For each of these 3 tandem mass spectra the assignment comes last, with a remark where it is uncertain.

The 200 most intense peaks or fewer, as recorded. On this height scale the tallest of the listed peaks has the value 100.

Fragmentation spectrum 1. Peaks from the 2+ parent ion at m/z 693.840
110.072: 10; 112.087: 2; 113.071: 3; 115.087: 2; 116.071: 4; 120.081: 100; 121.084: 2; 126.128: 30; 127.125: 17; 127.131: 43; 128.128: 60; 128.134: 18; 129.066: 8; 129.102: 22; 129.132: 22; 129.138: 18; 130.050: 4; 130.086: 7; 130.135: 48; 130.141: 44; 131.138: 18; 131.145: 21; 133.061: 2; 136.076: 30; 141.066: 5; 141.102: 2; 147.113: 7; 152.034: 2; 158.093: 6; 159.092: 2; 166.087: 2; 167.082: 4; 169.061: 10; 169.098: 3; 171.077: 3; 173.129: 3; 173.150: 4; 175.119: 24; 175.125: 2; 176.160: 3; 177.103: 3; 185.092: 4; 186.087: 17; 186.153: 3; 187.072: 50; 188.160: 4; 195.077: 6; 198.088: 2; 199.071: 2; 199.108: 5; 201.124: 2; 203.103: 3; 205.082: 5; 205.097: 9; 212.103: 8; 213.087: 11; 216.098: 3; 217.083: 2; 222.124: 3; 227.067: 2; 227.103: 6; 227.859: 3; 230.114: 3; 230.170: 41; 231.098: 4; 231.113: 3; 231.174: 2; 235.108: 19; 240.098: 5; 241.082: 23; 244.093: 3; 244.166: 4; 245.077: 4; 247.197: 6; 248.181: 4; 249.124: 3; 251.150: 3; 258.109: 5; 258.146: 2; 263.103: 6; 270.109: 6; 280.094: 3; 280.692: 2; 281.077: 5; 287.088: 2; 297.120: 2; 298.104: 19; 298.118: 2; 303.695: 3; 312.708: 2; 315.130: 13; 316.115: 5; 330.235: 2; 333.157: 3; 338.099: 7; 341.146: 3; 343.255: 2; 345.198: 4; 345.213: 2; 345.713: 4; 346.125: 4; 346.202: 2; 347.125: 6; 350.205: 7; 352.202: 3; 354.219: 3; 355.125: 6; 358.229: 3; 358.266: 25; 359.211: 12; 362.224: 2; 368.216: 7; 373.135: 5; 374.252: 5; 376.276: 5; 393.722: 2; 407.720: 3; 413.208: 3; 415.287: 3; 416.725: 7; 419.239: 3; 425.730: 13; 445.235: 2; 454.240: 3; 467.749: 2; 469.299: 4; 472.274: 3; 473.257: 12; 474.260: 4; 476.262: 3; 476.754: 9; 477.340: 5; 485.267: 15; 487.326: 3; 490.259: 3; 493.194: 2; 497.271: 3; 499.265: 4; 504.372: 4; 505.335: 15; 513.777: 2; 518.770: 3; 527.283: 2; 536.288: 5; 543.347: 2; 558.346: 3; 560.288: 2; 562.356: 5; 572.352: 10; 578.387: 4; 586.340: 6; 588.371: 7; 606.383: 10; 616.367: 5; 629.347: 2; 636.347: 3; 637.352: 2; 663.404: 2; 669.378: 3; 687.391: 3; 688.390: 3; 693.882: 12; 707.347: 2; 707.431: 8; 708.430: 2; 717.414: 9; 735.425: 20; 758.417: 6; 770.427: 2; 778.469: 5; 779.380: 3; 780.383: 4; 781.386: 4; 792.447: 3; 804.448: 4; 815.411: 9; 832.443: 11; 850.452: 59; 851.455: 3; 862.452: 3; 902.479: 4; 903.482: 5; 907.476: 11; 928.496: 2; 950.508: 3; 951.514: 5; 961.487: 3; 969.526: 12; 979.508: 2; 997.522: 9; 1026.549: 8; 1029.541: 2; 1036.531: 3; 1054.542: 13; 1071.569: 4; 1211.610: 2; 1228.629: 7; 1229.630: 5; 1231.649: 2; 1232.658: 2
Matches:
  K(tmt)FTEDFGQEG: moderate, 80%
  (tmt)-KFTEDFGQEG: very low, 10%
The site of the modification is ambiguous.
Interpreted peaks for the leading candidate:
ion	m/z
y_2 +EG	205.082
b_2 +K(tmt)F	505.335
b_3 +T	606.383
b_4 +E	735.425
b_5 +D	850.452
b_5 2+	425.730
b_6 +F	997.522
b_6 2+	499.265
b_7 +G	1054.542
y_2-H2O	187.072
y_3-H2O	315.130
y_3-NH3	316.115
y_4-NH3	373.135
b_2-H2O	487.326
b_3-H2O	588.371
b_4-H2O	717.414
b_5-H2O	832.443
b_5-H2O 2+	416.725
b_6-H2O	979.508
b_6-H2O 2+	490.259
b_7-H2O	1036.531
b_7-H2O 2+	518.770
a_2	477.340
a_3	578.387
a_4	707.431
a_6	969.526
a_7	1026.549
internal FGQ	333.157
internal TED	346.125
internal FTED	493.194
imm F	120.081
intact tag	230.170
tag reporter	126.128
tag reporter	127.125
tag reporter	127.131
tag reporter	128.128
tag reporter	128.134
tag reporter	129.132
tag reporter	129.138
tag reporter	130.135
tag reporter	130.141
tag reporter	131.138
tag reporter	131.145
imm F iso1	121.084
intact tag iso1	231.174
a_4 iso1	708.430
b_5 iso1	851.455

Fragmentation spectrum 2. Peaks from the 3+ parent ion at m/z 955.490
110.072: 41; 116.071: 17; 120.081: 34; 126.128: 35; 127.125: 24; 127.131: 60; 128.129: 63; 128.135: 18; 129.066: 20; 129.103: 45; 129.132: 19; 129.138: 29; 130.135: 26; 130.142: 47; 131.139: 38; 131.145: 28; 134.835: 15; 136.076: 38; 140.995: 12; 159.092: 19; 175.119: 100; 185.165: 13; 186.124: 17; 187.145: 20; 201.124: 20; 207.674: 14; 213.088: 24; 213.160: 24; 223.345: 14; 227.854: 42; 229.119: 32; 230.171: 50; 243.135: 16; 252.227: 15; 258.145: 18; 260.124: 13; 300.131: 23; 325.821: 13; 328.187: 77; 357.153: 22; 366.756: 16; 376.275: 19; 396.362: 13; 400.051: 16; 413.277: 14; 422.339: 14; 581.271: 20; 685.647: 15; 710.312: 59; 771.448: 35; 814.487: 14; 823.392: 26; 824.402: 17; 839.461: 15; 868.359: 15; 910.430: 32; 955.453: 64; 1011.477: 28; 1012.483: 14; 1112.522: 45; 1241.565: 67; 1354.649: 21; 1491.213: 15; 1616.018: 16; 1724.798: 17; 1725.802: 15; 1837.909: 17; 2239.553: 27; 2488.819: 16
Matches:
  LDVLVNNAGIIETGTIETTSLEQYDR: high, 90%
Interpreted peaks:
ion	m/z
y_1 +R	175.119
y_4 +QYD	581.271
y_5 +E	710.312
y_6 +L	823.392
y_7 +S	910.430
y_8 +T	1011.477
y_9 +T	1112.522
y_10 +E	1241.565
y_11 +I	1354.649
b_2 +LD	229.119
b_3 +V	328.187
b_8	839.461
y_15-H2O	1724.798
a_2	201.124
internal AG	129.066
internal VL-CO	185.165
internal VL	213.160
internal IE	243.135
internal TGT	260.124
internal NNA	300.131
internal NNAG	357.153
imm Y	136.076
tag reporter	126.128
tag reporter	127.125
tag reporter	127.131
tag reporter	128.129
tag reporter	128.135
tag reporter	129.132
tag reporter	129.138
tag reporter	130.135
tag reporter	130.142
tag reporter	131.139
tag reporter	131.145
y_6 iso1	824.402
y_8 iso1	1012.483
y_15-H2O iso1	1725.802

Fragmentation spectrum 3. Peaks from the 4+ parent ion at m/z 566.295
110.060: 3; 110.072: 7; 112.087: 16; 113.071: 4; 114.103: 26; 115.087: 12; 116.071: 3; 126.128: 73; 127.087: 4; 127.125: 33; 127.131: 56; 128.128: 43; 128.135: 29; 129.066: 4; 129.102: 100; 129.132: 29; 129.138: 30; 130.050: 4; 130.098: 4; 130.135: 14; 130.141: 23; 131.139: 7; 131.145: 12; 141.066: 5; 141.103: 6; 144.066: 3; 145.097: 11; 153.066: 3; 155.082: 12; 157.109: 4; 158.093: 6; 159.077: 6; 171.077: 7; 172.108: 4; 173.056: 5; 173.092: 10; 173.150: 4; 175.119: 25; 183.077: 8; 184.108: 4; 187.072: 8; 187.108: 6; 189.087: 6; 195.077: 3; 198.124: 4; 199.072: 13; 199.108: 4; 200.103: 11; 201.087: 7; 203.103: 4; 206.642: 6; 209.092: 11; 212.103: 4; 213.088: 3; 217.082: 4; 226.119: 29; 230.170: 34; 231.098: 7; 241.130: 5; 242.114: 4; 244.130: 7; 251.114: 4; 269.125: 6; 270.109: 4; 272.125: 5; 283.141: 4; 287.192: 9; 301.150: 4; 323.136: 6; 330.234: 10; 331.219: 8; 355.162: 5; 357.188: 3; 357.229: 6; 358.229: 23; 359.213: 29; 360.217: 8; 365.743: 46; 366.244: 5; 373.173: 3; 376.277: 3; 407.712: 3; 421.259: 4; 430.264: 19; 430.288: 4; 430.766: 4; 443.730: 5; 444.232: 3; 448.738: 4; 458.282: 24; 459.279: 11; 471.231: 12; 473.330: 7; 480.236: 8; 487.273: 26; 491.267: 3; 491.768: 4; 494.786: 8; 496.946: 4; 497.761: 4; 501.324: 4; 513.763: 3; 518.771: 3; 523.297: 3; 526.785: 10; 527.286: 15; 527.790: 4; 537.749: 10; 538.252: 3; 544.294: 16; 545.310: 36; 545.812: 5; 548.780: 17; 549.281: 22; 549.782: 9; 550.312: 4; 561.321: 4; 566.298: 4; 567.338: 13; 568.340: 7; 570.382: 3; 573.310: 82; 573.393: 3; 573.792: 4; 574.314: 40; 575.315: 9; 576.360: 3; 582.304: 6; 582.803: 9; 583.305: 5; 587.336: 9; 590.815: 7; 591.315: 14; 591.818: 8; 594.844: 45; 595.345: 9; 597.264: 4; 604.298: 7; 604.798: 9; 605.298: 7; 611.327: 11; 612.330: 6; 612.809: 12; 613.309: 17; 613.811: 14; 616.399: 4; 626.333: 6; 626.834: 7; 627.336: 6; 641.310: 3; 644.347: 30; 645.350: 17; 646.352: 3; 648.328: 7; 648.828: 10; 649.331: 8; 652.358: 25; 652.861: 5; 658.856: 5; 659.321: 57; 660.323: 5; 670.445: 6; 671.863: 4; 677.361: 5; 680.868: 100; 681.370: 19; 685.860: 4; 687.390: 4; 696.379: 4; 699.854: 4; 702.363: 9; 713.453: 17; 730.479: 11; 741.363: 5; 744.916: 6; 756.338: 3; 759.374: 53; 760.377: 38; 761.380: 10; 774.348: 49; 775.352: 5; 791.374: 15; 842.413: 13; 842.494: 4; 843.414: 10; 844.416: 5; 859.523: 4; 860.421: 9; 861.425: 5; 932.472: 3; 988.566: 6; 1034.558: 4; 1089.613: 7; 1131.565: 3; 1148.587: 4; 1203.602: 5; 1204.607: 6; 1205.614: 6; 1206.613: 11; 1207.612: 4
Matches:
  GAEGDDK(tmt)GDVTEEPTK(tmt)R: very high, 99%
Interpreted peaks:
ion	m/z
y_1 +R	175.119
y_4 +PTK(tmt)	730.479
y_4 2+	365.743
y_5 +E	859.523
y_5 2+	430.264
y_6 +E	988.566
y_6 2+	494.786
y_7 +T	1089.613
y_7 2+	545.310
y_8 2+ +V	594.844
y_9 2+ +D	652.358
y_10 2+ +G	680.868
b_8 2+	480.236
b_9 2+ +D	537.749
y_1-H2O	157.109
y_1-NH3	158.093
y_3-NH3	616.399
y_4-NH3	713.453
y_4-NH3 2+	357.229
y_5-NH3	842.494
y_5-H2O 2+	421.259
y_10-H2O 2+	671.863
b_8-H2O 2+	471.231
precursor 4+	566.298
internal GDV	272.125
internal GDVT	373.173
imm R-NH3	112.087
intact tag	230.170
tag reporter	126.128
tag reporter	127.125
tag reporter	127.131
tag reporter	128.128
tag reporter	128.135
tag reporter	129.132
tag reporter	129.138
tag reporter	130.135
tag reporter	130.141
tag reporter	131.139
tag reporter	131.145
y_4 2+ iso1	366.244
y_5 2+ iso1	430.766
b_9 2+ iso1	538.252
y_7 2+ iso1	545.812
y_8 2+ iso1	595.345
y_9 2+ iso1	652.861
y_10 2+ iso1	681.370

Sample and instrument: The sample analysed here came from Drosophila melanogaster. Sample details: extract: iPOND streptavidin pull-down of EdU-labelled nascent chromatin; multiplexed conditions: EdU pulse and thymidine chase replicates. The enzyme used for digestion was trypsin. Peptide fragmentation: HCD.